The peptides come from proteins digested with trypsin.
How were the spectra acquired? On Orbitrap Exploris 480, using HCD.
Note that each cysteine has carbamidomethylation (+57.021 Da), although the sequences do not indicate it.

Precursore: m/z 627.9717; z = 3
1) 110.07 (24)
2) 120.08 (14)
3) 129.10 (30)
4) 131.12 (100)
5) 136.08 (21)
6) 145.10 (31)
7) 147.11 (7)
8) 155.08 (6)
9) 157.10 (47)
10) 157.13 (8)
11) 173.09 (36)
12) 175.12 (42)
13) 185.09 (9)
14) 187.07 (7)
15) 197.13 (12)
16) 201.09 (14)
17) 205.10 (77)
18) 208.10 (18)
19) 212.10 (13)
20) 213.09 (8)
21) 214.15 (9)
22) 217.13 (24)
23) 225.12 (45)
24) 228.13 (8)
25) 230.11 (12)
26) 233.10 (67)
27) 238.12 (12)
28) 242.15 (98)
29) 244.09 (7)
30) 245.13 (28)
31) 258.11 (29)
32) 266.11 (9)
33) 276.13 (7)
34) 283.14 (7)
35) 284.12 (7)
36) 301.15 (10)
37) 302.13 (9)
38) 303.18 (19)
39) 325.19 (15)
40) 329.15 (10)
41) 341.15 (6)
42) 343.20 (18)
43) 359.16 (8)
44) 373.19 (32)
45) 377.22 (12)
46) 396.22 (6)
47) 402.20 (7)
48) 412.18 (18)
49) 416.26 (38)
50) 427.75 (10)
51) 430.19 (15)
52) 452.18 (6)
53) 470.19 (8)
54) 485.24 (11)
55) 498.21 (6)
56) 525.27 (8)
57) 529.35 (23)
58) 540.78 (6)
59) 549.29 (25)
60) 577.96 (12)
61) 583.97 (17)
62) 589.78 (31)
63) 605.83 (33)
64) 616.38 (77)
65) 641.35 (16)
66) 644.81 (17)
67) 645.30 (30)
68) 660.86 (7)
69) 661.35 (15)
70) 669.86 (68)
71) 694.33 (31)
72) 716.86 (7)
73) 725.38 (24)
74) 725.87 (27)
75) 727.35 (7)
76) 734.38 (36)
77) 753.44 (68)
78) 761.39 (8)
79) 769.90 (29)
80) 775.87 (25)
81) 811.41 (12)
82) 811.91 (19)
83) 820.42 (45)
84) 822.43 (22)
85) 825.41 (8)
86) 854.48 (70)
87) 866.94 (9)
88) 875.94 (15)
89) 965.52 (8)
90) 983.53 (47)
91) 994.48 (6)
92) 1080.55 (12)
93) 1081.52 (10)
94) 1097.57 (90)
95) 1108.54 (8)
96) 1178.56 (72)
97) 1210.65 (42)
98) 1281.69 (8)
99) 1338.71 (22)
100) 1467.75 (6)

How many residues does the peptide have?
The peptide is 16 residues long.

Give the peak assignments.
120.08,imm(F)
136.08,imm(Y)
175.12,y1+
205.10,a2+
233.10,b2+
301.15,GDK internal
373.19,PFQ internal
485.24,PSGDK internal
498.21,y3+
589.78,y10++
644.81,y11-H2O++
645.30,y11-NH3++
694.33,y5+
727.35,y12++
775.87,y13++
822.43,y6+
825.41,y14++
994.48,y8+
1178.56,y10+

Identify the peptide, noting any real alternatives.
TMVPFQPSGDKPVYCR
Estimated confidence: 99%

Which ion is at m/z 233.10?
The ion at m/z 233.10 is b2+, corresponding to the first 2 residues (TM), charge 1+.

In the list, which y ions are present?
y1, y3, y5, y6, y8, y10, y12, y13 and y14.

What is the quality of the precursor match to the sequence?
By calculation the m/z is 627.9711, which means an error of +1.0 ppm.

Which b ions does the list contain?
b2.